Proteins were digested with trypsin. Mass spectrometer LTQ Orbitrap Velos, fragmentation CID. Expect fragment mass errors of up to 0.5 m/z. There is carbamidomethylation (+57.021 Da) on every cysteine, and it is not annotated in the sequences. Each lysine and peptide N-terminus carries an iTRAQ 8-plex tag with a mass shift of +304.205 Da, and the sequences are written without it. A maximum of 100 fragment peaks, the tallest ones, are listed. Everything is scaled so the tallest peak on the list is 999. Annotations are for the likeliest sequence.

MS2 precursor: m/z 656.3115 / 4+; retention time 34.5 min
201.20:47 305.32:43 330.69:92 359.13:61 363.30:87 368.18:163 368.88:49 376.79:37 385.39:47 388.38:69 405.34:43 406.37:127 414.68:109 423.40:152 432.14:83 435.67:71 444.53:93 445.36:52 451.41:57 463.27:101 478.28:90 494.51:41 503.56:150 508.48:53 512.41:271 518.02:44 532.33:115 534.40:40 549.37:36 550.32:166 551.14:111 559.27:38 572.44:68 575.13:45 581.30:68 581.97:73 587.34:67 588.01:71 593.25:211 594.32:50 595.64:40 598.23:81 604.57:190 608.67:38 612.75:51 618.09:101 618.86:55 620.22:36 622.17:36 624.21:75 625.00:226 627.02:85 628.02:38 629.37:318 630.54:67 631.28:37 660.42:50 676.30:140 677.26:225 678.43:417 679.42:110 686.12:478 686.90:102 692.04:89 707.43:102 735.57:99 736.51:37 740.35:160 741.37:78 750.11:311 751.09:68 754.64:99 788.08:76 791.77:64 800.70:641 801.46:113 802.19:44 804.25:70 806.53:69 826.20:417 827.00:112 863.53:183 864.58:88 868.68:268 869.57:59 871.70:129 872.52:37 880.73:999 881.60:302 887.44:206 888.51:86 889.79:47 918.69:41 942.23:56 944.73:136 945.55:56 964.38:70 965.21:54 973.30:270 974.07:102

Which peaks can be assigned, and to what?
363.30 y(3) +TSR, 478.28 y(4) +D, 593.25 y(5) +D, 740.35 y(6) +M(+15.99), 887.44 y(7) +F, 686.12 y(11)^2, 750.11 y(12)^2 +Q, 800.70 y(13)^2 +T, 880.73 y(14)^2 +C, 944.73 y(15)^2 +Q, 973.30 y(16)^2 +G, 692.04 y(17)^3 +Q, 406.37 b(1) +T, 463.27 b(2) +G, 550.32 b(3) +S, 678.43 b(4) +Q, 735.57 b(5) +G, 863.53 b(6) +Q, 676.30 b(10)^2, 754.64 b(11)^2 +R, 868.68 b(13)^2 +VE, 532.33 b(3)-H2O, 660.42 b(4)-H2O, 707.43 a(5), 594.32 y(5) M+1, 679.42 b(4) M+1, 736.51 b(5) M+1, 741.37 y(6) M+1, 864.58 b(6) M+1, 888.51 y(7) M+1

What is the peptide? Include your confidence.
TGSQGQCTQVRVEFM(+15.99)DDTSR, probability 0.99

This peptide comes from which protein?
Small ribosomal subunit protein eS28 (Rps28, P62859, Rattus norvegicus), residues 21 to 40; number of other genes with the same peptide: 2.

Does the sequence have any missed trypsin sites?
Yes: after R11 (1 in all).